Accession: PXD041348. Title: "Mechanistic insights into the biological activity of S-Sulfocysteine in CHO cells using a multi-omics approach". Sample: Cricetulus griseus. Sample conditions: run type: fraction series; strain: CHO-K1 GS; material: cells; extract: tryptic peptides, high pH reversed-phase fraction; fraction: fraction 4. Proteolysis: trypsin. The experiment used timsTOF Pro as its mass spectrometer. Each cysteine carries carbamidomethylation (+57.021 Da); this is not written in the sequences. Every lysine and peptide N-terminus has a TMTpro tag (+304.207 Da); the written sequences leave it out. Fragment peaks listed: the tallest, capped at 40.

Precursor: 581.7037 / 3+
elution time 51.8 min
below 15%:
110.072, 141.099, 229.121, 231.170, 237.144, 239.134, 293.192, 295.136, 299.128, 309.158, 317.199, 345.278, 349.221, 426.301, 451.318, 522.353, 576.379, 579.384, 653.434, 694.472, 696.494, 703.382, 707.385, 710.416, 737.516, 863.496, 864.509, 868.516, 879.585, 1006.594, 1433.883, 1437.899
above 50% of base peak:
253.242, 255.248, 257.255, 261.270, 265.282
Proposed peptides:
* KAAPGTSAK, probability 0.90
Cleavages seen: 4 of 8 | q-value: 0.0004
Ion assignments: 451.32 = y1, 522.35 = y2, 737.52 = b1, 864.51 = y6, 879.59 = b3, 1006.59 = y8